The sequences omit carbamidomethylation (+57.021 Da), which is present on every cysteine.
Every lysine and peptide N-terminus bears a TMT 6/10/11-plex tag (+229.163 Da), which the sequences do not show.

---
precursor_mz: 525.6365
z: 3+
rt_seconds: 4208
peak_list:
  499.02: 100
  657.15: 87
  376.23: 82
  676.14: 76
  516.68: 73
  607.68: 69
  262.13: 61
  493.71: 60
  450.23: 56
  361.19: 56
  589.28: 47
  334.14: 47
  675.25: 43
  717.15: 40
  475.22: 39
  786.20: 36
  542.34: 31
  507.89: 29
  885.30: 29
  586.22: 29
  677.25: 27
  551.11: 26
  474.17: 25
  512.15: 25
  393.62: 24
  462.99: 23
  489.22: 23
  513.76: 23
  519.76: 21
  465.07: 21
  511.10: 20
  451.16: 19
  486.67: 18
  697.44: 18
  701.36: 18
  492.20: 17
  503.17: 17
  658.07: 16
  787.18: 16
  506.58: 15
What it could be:
#1 VGSIAELSDLVSR (0.99)
Modifications: only the fixed ones | Molecular formula: C65[13C]4H120N17[15N]O23 | Monoisotopic mass: 1573.8878 Da | Intensity explained: 51% | Bonds covered: 8 of 12 | From protein: Ankyrin repeat- and BTB/POZ domain-containing protein 3 (ABTB3, A6QL63) | Position in protein: 422-434 | Organism: Homo sapiens | Observed mass: 1573.888 Da | Stretches of unproven order: V1-I4, A5-E6
Fragment ions:
* 262.13 = y2
* 361.19 = y3
* 393.62 = b6(2+)
* 450.23 = b7(2+)
* 474.17 = y4
* 493.71 = b8(2+)
* 519.76 = precursor-H2O(3+)
* 542.34 = b9-H2O(2+)
* 551.11 = b9(2+)
* 586.22 = b4
* 589.28 = y5
* 607.68 = b10(2+)
* 657.15 = b5 or b11(2+)
* 676.14 = y6
* 677.25 = y6 13C
* 701.36 = b12(2+)
* 786.20 = b6
* 787.18 = b6 13C

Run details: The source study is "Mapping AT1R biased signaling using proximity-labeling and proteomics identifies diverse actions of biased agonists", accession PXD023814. Sample origin: Homo sapiens. The sample: material: cells (streptavidin-enriched proximity-labeled proteins); genotype: doxycycline-inducible AT1R-APEX overexpression; extract: biotin-streptavidin enrichment; method: TMT multiplexed labeling, Orbitrap. The digesting enzyme was trypsin. Fragmentation used: CID. Fragment tolerance: 0.5 m/z.